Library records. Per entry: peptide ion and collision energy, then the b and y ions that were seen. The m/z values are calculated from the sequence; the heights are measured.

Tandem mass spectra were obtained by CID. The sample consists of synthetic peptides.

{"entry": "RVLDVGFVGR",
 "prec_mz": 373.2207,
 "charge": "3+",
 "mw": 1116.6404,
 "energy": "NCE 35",
 "mz_array": [166.108, 175.119, 232.140, 239.642, 242.648, 268.153, 292.182, 317.687, 320.692, 331.209, 394.227, 443.761, 472.272, 478.277, 481.277, 484.288, 535.299, 583.356, 640.378, 787.446],
 "intensity_array": [70, 40, 680, 390, 10, 600, 230, 100, 540, 1000, 670, 800, 20, 380, 10, 410, 380, 410, 400, 180],
 "ion": ["y3^2", "y1", "y2", "y4^2", "b4^2", "y5^2", "b5^2", "y6^2", "b6^2", "y3", "b7^2", "b8^2", "b9^2", "y4", "y9^2", "b4", "y5", "b5", "b6", "b7"]}

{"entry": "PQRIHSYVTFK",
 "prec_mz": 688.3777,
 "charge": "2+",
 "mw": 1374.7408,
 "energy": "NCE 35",
 "mz_array": [226.119, 294.181, 316.685, 360.201, 382.220, 395.229, 441.733, 491.267, 494.297, 495.304, 497.771, 541.791, 575.822, 615.325, 632.363, 639.851, 657.361, 719.395, 744.393, 881.452, 882.458, 981.526, 994.536, 1082.574, 1150.637, 1229.643, 1278.695],
 "intensity_array": [41, 184, 31, 31, 92, 347, 112, 357, 163, 122, 41, 388, 82, 500, 623, 173, 1000, 82, 255, 133, 306, 673, 163, 163, 31, 173, 10],
 "ion": ["b2", "y2", "b5^2", "b6^2", "b3", "y3", "b7^2", "b8^2", "y4", "b4", "y8^2", "b9^2", "y9^2", "b10^2", "b5", "y10^2", "y5", "b6", "y6", "y7", "b7", "b8", "y8", "b9", "y9", "b10", "y10"]}

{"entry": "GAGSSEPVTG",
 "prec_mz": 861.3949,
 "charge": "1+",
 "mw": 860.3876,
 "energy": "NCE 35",
 "mz_array": [276.155, 373.208, 489.194, 502.251, 586.247, 589.283, 676.315, 685.315, 733.336, 786.363, 804.373],
 "intensity_array": [10, 960, 170, 70, 40, 20, 40, 820, 200, 1000, 10],
 "ion": ["y3", "y4", "b6", "y5", "b7", "y6", "y7", "b8", "y8", "b9", "y9"]}

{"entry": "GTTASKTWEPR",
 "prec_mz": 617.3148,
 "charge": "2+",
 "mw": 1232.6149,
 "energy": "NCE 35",
 "mz_array": [175.119, 260.124, 272.172, 273.648, 331.161, 401.214, 408.722, 418.193, 452.238, 487.756, 538.280, 546.288, 587.294, 588.804, 647.336, 688.341, 816.436, 833.415, 903.468, 962.458, 974.505, 1059.510, 1075.553],
 "intensity_array": [20, 10, 1000, 100, 30, 100, 10, 60, 50, 120, 260, 70, 250, 100, 100, 660, 240, 50, 340, 760, 110, 20, 40],
 "ion": ["y1", "b3", "y2", "b6^2", "b4", "y3", "y6^2", "b5", "y7^2", "y8^2", "y9^2", "b6", "y4", "y10^2", "b7", "y5", "y6", "b8", "y7", "b9", "y8", "b10", "y9"]}

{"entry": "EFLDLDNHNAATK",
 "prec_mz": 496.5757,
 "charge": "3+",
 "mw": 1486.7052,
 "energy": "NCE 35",
 "mz_array": [319.198, 321.172, 378.193, 435.707, 504.278, 549.746, 606.304, 641.337, 755.379],
 "intensity_array": [10, 10, 160, 600, 20, 1000, 370, 10, 10],
 "ion": ["y3", "y6^2", "y7^2", "y8^2", "y5", "b9^2", "y11^2", "y6", "y7"]}

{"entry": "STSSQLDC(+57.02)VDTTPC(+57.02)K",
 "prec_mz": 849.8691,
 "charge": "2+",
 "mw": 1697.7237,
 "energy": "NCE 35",
 "mz_array": [307.143, 404.196, 491.210, 505.244, 604.294, 606.292, 668.797, 712.313, 719.321, 721.319, 755.829, 806.353, 820.387, 879.351, 978.420, 980.418, 1093.447, 1095.445, 1194.494, 1208.529, 1295.542, 1336.587, 1423.619, 1510.651, 1552.625],
 "intensity_array": [50, 1000, 60, 340, 150, 210, 50, 130, 200, 650, 290, 40, 180, 60, 220, 410, 200, 950, 200, 620, 640, 100, 60, 20, 40],
 "ion": ["y2", "y3", "b5", "y4", "b6", "y5", "y11^2", "y12^2", "b7", "y6", "y13^2", "y14^2", "y7", "b8", "b9", "y8", "b10", "y9", "b11", "y10", "b12", "y11", "y12", "y13", "b14"]}

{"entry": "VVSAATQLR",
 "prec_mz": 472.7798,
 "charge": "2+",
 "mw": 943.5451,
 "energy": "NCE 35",
 "mz_array": [175.119, 199.144, 286.176, 288.203, 357.213, 373.711, 416.262, 423.246, 428.250, 517.309, 529.298, 588.346, 657.357, 659.383, 746.416, 770.441],
 "intensity_array": [20, 280, 50, 90, 30, 100, 70, 20, 100, 190, 30, 180, 60, 90, 1000, 30],
 "ion": ["y1", "b2", "b3", "y2", "b4", "y7^2", "y3", "y8^2", "b5", "y4", "b6", "y5", "b7", "y6", "y7", "b8"]}

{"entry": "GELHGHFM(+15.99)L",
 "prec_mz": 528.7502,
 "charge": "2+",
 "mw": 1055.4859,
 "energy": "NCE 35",
 "mz_array": [187.071, 279.137, 282.136, 300.155, 379.176, 389.685, 426.206, 435.718, 437.214, 463.203, 494.236, 500.239, 620.286, 631.295, 757.345, 778.363, 870.429, 925.398],
 "intensity_array": [11, 53, 11, 43, 1000, 96, 96, 170, 74, 660, 53, 745, 106, 96, 74, 128, 21, 11],
 "ion": ["b2", "y2", "y4^2", "b3", "y6^2", "b7^2", "y3", "y7^2", "b4", "b8^2", "b5", "y8^2", "y5", "b6", "y6", "b7", "y7", "b8"]}